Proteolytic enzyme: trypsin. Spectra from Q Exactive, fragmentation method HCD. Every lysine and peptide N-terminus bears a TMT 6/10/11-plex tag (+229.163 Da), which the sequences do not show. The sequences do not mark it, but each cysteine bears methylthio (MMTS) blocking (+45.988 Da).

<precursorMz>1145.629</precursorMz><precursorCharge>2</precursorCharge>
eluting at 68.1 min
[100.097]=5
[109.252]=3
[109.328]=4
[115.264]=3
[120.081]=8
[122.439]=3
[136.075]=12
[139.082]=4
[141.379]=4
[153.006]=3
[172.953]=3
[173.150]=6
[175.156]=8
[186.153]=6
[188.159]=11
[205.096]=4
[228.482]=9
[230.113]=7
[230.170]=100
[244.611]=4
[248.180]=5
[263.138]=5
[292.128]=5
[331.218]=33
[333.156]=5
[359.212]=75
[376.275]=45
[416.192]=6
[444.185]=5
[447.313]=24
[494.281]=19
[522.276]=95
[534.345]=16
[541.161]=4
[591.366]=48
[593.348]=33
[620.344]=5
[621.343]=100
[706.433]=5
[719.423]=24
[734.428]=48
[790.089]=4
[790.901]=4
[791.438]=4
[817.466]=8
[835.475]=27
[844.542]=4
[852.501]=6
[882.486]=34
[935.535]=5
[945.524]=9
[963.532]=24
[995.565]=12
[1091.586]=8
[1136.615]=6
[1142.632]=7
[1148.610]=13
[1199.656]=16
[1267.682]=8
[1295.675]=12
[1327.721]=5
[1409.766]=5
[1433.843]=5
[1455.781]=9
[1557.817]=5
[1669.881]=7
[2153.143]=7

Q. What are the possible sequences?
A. EYVLTQQGFIYQGSAK
Posterior probability: 99%

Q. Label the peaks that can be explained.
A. 621.34 b3+, 230.17 cleaved tag, 522.28 b2+, 359.21 b1+, 734.43 b4+, 591.37 y4+, 376.28 y1+, 882.49 y6+, 331.22 a1+, 593.35 a3+, 835.48 b5+, 447.31 y2+, 963.53 b6+, 719.42 y5+, 494.28 a2+, 534.35 y3+, 1199.66 y9+, 1148.61 b8+, 136.08 immonium Y, 995.57 y7+, 1295.68 b9+, 1455.78 y11+, 945.52 b6-H2O+, 817.47 b5-H2O+, 120.08 immonium F, 1267.68 a9+, 1091.59 b7+, 1142.63 y8+, 230.11 int TQ, 1136.62 prec-H2O++, 333.16 int QGF, 263.14 int YV, 292.13 int YQ, 706.43 a4+, 935.54 a6+, 1327.72 y10+, 205.10 int GF